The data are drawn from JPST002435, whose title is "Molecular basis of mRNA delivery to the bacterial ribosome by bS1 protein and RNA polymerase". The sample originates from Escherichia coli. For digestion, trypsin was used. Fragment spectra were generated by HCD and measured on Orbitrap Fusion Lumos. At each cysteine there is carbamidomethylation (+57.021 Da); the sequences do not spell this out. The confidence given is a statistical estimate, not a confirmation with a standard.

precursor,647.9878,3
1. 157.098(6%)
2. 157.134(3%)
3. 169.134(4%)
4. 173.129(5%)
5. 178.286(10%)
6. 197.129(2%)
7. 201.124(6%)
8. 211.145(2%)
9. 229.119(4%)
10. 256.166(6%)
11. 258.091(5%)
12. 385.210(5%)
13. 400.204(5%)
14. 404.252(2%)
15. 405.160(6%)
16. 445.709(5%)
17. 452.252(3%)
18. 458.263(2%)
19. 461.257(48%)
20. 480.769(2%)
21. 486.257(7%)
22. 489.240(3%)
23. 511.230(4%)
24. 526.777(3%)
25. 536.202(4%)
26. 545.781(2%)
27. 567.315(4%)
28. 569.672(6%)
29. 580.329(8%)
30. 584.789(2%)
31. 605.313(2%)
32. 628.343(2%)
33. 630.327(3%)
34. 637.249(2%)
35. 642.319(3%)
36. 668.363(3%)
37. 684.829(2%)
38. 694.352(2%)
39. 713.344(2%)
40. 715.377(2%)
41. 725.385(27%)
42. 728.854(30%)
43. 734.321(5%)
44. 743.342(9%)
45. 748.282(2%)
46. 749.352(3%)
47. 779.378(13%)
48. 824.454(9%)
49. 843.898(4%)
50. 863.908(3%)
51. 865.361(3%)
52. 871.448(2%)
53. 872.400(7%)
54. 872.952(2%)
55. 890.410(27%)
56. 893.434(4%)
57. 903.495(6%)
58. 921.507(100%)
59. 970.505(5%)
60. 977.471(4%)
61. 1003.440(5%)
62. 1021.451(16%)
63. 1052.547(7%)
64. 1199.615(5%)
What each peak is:
404.252,y4+
567.315,y5+
668.363,y6+
725.385,y7+
824.454,y8+
921.507,y9+
461.257,y9++
1052.547,y10+
526.777,y10++
1199.615,y11+
728.854,y13++
779.378,y14++
843.898,y15++
893.434,y16++
157.098,b2+
256.166,b3+
385.210,b4+
486.257,b5+
743.342,b7+
890.410,b8+
1021.451,b9+
903.495,y9-H2O+
452.252,y9-H2O++
872.400,b8-H2O+
1003.440,b9-H2O+
458.263,a5+
642.319,precursor-NH3+++
169.134,internal-PV-CO
173.129,internal-TV-CO
197.129,internal-PV
201.124,internal-TV
229.119,internal-VE
258.091,internal-PC
405.160,internal-PCF
536.202,internal-PCFM
Interpretation: GVVETPCFMPVGTYGTVK
How sure: 0.99
Also possible: none
PTMs: only the fixed ones
Molecular formula: C87H136N20O26S2
Calculated monoisotopic mass: 1940.9376 Da
Mass error: +2.0 ppm
Matched intensity: 80%
Source protein: Queuine tRNA-ribosyltransferase (tgt, P0A849)
Protein positions: 22-39
Species: Escherichia coli
Stretches of unproven order: G1-V2, P6-C7, G15-K18